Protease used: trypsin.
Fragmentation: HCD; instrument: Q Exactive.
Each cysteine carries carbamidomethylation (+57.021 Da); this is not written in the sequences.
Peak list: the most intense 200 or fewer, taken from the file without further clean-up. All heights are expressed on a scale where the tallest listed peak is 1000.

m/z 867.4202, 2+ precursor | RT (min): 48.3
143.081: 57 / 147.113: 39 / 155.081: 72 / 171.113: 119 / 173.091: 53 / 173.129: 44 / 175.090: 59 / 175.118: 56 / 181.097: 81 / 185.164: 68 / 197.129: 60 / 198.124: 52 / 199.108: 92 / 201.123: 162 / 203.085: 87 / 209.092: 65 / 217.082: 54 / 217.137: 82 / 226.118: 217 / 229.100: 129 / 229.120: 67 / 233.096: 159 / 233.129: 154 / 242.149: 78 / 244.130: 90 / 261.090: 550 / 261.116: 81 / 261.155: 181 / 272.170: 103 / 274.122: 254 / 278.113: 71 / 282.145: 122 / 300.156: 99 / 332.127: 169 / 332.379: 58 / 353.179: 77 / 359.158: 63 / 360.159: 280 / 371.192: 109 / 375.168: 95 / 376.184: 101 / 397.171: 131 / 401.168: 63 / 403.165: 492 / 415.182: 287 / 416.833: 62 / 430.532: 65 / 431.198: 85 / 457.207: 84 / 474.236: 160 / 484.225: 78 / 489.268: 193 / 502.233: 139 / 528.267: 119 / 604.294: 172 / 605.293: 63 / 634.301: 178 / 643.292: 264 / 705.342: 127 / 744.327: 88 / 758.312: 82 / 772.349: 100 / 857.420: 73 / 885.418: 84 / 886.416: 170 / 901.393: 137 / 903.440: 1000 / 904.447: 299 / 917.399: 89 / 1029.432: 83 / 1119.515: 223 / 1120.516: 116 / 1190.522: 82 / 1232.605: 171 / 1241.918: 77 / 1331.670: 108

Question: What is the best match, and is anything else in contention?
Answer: AAMEVITDPTTDLDNK
Estimated confidence: firm

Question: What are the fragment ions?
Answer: y8 903.440 | b4 403.165 | y8 isotope 904.447 | internal TDPT 415.182 | internal MEV 360.159 | internal PTTDLD 643.292 | b3 274.122 | y10 1119.515 | y4 489.268 | y2 261.155 | y5 604.294 | y11 1232.605 | y8-17 886.416 | internal AME 332.127 | a5 474.236 | b5 502.233 | y6 705.342 | internal PTT-18 282.145 | internal PTTDL 528.267 | y10 isotope 1120.516 | y12 1331.670 | y3 376.184 | internal PTT 300.156 | a4 375.168 | y2-17 244.130 | internal AMEV 431.198 | b5-18 484.225 | y3-17 359.158 | y5 isotope 605.293 | b2 143.081 | y1 147.113

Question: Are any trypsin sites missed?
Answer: No.

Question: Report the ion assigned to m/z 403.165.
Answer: The ion observed at m/z 403.165 is b4. It represents the first 4 residues (AAME), charge 1+.